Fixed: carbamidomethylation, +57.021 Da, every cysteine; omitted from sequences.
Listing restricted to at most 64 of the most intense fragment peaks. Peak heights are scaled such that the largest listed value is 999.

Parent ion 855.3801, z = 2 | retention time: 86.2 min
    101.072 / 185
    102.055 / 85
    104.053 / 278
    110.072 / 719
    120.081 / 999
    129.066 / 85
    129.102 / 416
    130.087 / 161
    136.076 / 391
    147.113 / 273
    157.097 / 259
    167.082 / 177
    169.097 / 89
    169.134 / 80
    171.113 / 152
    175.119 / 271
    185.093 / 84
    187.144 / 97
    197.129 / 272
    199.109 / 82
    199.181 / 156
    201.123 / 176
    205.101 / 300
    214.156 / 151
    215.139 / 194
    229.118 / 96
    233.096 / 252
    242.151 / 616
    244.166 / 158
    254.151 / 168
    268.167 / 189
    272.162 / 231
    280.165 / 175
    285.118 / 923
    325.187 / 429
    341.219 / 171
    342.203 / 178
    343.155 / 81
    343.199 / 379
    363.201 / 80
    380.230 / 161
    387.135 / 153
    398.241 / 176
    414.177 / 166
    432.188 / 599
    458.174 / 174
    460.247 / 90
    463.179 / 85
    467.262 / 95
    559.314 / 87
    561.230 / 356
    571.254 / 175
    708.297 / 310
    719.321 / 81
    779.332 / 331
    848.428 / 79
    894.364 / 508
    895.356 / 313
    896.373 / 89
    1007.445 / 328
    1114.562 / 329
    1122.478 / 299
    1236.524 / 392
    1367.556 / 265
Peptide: AGLTMNDIDAFEFHE
Estimated confidence: 99%
Formula: C75H108N18O26S
Monoisotopic mass: 1708.7403 Da
Mass error: +3.1 ppm
Intensity explained: 66%
Protein match: Trifunctional enzyme subunit beta, mitochondrial (HADHB, P55084)
Residues: 366-380
Taxon: Homo sapiens
Precursor neutral mass: 1708.746 Da
Peak assignments: 101.072 a_2; 102.055 immonium E; 104.053 immonium M; 110.072 immonium H; 120.081 immonium F; 129.066 b_2; 171.113 int. GL; 187.144 int. LT-CO; 197.129 int. LT-H2O; 201.123 int. DI-CO; 205.101 int. TM-CO; 214.156 a_3; 215.139 int. LT; 229.118 int. DI; 233.096 int. TM; 242.151 b_3; 254.151 int. GLT-H2O; 272.162 int. GLT; 285.118 y_2; 325.187 b_4-H2O; 343.199 b_4; 414.177 y_3-H2O; 432.188 y_3; 561.230 y_4; 571.254 b_6-NH3; 708.297 y_5; 779.332 y_6; 894.364 y_7; 1007.445 y_8; 1122.478 y_9; 1236.524 y_10; 1367.556 y_11

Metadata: Sample organism: Homo sapiens. Fragmentation used: HCD.